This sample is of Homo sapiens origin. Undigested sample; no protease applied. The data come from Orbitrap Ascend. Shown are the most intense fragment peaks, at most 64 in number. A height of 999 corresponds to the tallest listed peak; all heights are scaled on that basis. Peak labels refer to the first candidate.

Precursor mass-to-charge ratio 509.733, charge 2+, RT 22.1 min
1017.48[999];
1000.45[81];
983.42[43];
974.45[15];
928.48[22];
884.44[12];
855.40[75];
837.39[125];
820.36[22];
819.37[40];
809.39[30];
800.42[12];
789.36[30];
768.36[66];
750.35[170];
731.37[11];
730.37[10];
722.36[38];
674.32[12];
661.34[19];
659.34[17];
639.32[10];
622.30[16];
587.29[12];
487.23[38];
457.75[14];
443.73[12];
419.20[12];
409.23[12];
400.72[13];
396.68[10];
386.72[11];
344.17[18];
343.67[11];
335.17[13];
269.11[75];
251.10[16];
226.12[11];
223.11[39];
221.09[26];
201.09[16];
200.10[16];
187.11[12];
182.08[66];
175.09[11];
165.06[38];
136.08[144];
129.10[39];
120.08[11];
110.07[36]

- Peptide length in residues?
  Residues: 9.

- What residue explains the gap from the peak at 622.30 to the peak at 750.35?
  A difference of 128.05 is observed; it matches glutamine (Q), residue mass 128.06.

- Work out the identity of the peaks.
  Imm-Y 136.08, y1 182.08, a2 223.11, b2 251.10, y2 269.11, b8^2 419.20, b6 622.30, a7 722.36, b7 750.35, y7 768.36, a8 809.39, b8-H2O 819.37, b8-NH3 820.36, b8 837.39, y8 855.40

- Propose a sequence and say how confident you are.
  * YSARGSQSY	0.99

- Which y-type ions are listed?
  y1, y2, y7 and y8.